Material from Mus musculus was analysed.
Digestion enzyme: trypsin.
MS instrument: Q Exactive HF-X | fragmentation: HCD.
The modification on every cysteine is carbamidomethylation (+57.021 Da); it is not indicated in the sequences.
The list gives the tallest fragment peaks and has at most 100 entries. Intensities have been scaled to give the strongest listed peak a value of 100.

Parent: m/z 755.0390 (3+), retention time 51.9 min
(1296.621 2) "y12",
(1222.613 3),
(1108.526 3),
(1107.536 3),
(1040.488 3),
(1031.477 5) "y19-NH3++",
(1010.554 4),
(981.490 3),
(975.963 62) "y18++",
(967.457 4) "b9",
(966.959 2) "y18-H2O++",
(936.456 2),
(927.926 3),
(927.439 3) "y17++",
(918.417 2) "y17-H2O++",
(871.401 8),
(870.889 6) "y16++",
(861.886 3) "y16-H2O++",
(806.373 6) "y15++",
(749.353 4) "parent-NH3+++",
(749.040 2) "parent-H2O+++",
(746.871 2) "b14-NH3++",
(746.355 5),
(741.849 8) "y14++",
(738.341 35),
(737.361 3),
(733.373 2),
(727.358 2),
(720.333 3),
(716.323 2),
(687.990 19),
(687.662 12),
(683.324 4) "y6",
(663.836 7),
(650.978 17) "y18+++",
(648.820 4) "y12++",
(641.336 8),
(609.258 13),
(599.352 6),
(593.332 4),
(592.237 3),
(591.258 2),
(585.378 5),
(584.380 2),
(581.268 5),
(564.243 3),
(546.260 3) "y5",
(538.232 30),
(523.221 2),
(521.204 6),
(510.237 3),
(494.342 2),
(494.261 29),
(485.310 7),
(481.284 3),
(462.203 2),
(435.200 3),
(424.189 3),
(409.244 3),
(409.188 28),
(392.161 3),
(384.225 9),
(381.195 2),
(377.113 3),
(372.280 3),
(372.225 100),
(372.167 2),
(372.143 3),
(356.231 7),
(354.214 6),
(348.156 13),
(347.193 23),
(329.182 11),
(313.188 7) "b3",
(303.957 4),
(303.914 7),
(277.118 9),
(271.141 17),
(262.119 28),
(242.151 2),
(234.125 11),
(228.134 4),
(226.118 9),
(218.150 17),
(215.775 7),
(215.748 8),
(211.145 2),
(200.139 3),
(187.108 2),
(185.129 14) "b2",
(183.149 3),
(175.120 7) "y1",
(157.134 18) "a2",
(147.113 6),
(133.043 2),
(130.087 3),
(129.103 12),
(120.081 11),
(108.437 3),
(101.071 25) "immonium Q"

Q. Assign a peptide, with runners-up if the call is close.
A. ALQPLEEGEGEEKVAHQAGDR
Reliability: 99%
Not ruled out: -